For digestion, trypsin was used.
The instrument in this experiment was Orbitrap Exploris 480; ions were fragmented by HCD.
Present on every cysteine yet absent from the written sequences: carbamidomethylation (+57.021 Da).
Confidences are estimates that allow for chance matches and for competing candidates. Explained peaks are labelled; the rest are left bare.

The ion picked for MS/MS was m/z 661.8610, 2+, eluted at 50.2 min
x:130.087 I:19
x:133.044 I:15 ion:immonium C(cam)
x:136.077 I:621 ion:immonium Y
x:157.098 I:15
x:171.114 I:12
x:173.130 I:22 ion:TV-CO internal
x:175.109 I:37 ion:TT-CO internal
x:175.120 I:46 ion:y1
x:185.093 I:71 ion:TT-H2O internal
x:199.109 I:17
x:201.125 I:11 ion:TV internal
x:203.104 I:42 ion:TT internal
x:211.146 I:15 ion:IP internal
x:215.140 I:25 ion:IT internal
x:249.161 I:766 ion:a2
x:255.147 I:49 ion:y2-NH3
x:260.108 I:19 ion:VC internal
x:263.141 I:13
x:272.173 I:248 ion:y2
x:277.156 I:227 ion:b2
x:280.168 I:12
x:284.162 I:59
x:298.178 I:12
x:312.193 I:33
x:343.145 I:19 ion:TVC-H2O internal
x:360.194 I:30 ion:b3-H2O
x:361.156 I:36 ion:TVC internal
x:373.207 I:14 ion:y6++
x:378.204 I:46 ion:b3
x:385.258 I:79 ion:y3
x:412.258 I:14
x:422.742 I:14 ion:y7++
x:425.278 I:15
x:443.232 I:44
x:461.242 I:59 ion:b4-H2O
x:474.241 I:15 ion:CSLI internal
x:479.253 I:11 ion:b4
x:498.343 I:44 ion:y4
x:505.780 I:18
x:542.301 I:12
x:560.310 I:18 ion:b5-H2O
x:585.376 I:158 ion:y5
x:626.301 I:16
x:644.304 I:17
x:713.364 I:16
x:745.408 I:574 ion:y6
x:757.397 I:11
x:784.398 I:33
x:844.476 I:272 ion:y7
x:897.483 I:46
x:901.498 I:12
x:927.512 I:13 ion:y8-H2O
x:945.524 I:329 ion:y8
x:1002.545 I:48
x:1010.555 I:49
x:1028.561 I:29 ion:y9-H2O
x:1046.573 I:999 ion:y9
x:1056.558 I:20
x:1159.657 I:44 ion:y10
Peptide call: YITTVCSLIPR (secure)
Elemental formula: C59H99N15O17S
Calculated monoisotopic mass: 1321.7064 Da
Precursor error: +0.8 ppm
Matched intensity: 90%
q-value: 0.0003
Stretches of unproven order: none